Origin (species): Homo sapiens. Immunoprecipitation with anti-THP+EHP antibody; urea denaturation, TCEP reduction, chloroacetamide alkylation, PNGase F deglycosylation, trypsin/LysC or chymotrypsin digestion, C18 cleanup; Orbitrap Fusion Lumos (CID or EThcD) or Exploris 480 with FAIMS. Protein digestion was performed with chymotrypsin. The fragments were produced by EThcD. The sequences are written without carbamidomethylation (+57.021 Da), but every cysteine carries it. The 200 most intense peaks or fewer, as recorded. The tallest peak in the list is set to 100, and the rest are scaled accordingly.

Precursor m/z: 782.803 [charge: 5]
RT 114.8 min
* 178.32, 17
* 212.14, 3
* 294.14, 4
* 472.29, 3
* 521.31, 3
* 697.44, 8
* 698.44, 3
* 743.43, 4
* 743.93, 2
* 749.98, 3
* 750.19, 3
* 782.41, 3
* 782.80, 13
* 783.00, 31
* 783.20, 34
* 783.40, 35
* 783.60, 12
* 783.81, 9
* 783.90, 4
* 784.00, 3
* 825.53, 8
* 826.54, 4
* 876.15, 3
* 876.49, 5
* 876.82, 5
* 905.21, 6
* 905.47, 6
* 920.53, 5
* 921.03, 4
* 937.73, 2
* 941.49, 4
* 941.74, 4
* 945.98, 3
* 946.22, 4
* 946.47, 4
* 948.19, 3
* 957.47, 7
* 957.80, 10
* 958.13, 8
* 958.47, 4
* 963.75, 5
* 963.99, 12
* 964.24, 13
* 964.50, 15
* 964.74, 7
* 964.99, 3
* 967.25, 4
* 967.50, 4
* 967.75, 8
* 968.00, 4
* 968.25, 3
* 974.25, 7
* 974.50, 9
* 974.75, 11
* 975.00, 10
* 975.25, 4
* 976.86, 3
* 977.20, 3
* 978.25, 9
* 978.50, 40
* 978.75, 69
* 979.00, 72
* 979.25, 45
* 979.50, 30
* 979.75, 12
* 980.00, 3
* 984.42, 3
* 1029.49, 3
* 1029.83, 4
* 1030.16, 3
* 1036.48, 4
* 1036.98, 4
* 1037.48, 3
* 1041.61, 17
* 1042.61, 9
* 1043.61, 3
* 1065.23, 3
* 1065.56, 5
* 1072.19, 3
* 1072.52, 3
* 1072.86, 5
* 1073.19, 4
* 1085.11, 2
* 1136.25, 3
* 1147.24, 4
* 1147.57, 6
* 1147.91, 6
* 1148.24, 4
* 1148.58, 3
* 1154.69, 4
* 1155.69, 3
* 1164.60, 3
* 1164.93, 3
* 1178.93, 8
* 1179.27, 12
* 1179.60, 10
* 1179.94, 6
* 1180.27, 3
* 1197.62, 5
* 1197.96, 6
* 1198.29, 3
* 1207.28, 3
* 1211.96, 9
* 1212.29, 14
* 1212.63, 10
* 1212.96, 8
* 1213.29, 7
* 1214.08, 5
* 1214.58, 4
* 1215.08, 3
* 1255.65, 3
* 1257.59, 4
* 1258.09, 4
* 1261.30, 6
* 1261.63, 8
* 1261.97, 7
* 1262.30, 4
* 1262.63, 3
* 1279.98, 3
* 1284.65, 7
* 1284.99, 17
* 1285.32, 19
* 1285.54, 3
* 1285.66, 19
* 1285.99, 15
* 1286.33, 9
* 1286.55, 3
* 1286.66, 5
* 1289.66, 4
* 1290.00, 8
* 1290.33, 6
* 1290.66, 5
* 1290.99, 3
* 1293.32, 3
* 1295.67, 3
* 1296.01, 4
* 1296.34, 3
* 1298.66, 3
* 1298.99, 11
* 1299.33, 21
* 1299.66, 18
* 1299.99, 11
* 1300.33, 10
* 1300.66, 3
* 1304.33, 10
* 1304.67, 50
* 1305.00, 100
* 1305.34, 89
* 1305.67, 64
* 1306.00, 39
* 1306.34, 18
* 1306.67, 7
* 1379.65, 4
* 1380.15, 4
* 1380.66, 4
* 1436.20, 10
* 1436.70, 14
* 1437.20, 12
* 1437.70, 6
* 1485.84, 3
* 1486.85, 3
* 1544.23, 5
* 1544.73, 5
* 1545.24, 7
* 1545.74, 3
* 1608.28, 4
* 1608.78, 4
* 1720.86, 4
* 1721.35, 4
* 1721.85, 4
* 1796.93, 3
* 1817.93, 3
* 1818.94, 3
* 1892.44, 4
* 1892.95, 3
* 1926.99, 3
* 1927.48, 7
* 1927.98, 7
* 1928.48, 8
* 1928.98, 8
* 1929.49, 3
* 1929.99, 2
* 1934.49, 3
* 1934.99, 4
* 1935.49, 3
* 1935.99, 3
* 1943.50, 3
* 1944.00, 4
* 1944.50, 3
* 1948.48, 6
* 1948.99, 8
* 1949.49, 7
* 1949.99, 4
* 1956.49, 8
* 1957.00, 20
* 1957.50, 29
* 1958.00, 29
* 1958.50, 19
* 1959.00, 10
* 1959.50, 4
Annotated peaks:
prec(4+) M+3 979.00
prec(4+) M+2 978.75
prec(4+) M+1 978.50
prec(5+) M+3 783.40
prec(5+) M+2 783.20
prec(5+) M+1 783.00
c9 1041.61
c32(3+) M+1 1212.29
prec(5+) 782.80
c31(3+) M+1 1179.27
c32(3+) M+2 1212.63
z25(3+) M+1 957.80
c31(3+) M+2 1179.60
c32(3+) 1211.96
prec(4+) 978.25
c9 M+1 1042.61
c32(3+) M+3 1212.96
z25(3+) M+2 958.13
c6 697.44
c31(3+) 1178.93
c7 825.53
z25(3+) 957.47
z30(3+) M+2 1147.91
z30(3+) M+1 1147.57
c31(3+) M+3 1179.94
c16(2+) 920.53
c28(3+) M+1 1065.56
c23(3+) M+2 876.82
b21-NH3(2+) 1197.62
z28(3+) M+2 1072.86
c23(3+) M+1 876.49
c16(2+) M+1 921.03
z30(3+) 1147.24
c10 1154.69
z18(2+) M+1 1036.98
y2 294.14
c7 M+1 826.54
z27(3+) M+1 1029.83
z18(2+) 1036.48
z25(3+) M+3 958.47
c13(2+) 743.43
z30(3+) M+3 1148.24
z28(3+) M+3 1073.19
c23(3+) 876.15
z28(3+) M+1 1072.52
c9 M+2 1043.61
c13 1485.84
z28(3+) 1072.19
z8 984.42
z11+H 1286.55
c10 M+1 1155.69
c9(2+) 521.31
z27(3+) 1029.49
z27(3+) M+2 1030.16
c6 M+1 698.44
c13 M+1 1486.85
c28(3+) 1065.23
c4 472.29
z18(2+) M+2 1037.48
c13(2+) M+1 743.93
c19(2+) 1085.11
Best candidate: LFPPKPKDTLMISRTPEVTCVVVDVSHEDPEVQF
Conf.: fairly confident
Next best: none in contention
Modified residues: only the fixed ones
Elemental formula: C175H277N43O54S2
Share of listed intensity explained: 31%
Bond coverage: 13 of 33